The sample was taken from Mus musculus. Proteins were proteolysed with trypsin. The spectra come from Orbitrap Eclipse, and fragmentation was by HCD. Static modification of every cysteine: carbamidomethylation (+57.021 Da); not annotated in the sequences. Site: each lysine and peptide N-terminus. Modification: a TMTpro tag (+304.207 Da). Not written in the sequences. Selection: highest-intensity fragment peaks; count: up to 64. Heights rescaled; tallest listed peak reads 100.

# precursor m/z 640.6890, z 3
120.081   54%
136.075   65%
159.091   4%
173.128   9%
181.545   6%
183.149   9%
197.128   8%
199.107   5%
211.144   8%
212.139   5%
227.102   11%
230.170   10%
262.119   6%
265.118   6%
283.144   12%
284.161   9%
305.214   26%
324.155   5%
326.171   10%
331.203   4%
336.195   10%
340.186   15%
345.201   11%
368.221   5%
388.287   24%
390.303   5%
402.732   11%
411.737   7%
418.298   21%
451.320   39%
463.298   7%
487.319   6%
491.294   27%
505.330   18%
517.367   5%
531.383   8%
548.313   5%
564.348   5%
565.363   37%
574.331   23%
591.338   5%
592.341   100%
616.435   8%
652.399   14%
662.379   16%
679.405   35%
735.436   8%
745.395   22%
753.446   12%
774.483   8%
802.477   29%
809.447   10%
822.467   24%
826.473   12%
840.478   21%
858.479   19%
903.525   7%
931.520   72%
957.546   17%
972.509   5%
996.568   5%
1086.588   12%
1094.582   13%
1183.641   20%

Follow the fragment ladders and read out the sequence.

For the precursor at m/z 640.6890 in charge state 3+, the neutral mass is 1919.045 Da.

y ladder from the C-terminus, baseline water + proton = 19.018:
y1 451.320: +432.302 = K(+304.21)
y2 565.363: +114.043 = N
y3 679.405: +114.042 = N
y4 826.473: +147.068 = F
End of the y ladder to MH+: 1093.58 = an unassigned stretch

In the b series, reading runs from the N-terminus and begins at a proton (1.007):
b1 491.294: +490.287 = W with the terminal +304.21
b2 592.341: +101.047 = T
b4 802.477: +210.136 = a gap (could be L/I + P, in either order)
b5 931.520: +129.043 = E
b6 1094.582: +163.062 = Y

Together the steps give WT[gap 210.136]EYFNNK, with each open stretch written as its mass.

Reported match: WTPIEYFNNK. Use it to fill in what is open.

The gap of 210.136 is PI, calculated 210.137.
Peptide mass: 1919.044 Da (calculated).

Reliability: almost certain
Assignments: 120.081 -> F immonium, 136.075 -> Y immonium, 159.091 -> W immonium, 183.149 -> internal PI-28, 199.107 -> internal TP, 211.144 -> internal PI, 262.119 -> internal FN, 305.214 -> cleaved tag, 340.186 -> internal PIE, 451.320 -> y1, 463.298 -> a1, 491.294 -> b1, 564.348 -> a2, 565.363 -> y2, 574.331 -> b2-18, 592.341 -> b2, 662.379 -> y3-17, 679.405 -> y3, 774.483 -> a4, 802.477 -> b4, 809.447 -> y4-17, 826.473 -> y4, 903.525 -> a5, 931.520 -> b5, 972.509 -> y5-17, 1094.582 -> b6